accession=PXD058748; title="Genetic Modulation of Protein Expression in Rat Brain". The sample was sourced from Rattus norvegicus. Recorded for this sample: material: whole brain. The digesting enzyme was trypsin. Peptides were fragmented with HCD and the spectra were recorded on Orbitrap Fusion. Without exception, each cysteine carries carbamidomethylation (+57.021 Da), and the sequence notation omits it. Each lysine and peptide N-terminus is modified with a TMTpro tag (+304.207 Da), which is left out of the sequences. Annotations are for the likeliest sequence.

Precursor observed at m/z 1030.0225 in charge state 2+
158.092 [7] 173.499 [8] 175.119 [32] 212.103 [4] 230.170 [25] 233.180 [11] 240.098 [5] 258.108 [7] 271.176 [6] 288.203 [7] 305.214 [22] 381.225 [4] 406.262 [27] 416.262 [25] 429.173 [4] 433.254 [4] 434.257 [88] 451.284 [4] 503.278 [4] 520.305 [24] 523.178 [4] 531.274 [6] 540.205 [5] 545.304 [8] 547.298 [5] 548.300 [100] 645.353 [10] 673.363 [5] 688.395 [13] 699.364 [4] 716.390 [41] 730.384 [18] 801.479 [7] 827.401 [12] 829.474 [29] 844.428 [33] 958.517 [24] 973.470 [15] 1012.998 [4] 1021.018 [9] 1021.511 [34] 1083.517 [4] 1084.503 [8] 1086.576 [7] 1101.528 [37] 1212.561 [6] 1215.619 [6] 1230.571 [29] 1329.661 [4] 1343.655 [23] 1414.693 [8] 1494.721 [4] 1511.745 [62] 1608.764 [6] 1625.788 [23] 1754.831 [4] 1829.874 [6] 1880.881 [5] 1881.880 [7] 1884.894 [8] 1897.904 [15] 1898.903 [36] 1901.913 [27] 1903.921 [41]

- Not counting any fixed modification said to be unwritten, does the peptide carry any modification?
  No modifications to list.

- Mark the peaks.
  175.12: y1 +R | 288.20: y2 +L | 416.26: y3 +Q | 545.30: y4 +E | 673.36: y5 +Q | 730.38: y6 +G | 844.43: y7 +N | 973.47: y8 +E | 1101.53: y9 +Q | 1230.57: y10 +E | 1343.66: y11 +L | 1414.69: y12 +A | 1511.75: y13 +P | 1625.79: y14 +N | 434.26: b1 +E | 548.30: b2 +N | 645.35: b3 +P | 716.39: b4 +A | 829.47: b5 +L | 958.52: b6 +E | 1086.58: b7 +Q | 1215.62: b8 +E | 1329.66: b9 +N | 158.09: y1-NH3 | 271.18: y2-NH3 | 827.40: y7-NH3 | 1083.52: y9-H2O | 1084.50: y9-NH3 | 1212.56: y10-H2O | 1494.72: y13-NH3 | 1608.76: y14-NH3 | 531.27: b2-NH3 | 699.36: b4-NH3 | 1754.83: b13-NH3 | 406.26: a1 | 520.31: a2 | 688.40: a4 | 801.48: a5 | 1021.02: precursor-H2O^2 | 1021.51: precursor-NH3^2 | 212.10: internal NP | 240.10: internal EQ-H2O | 258.11: internal EQ | 429.17: internal QENG | 305.21: whole tag

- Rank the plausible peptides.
  ENPALEQENGQEQLR, probability 99%

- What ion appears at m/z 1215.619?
  The ion at m/z 1215.619 is b8, corresponding to the first 8 residues (ENPALEQE), charge 1+.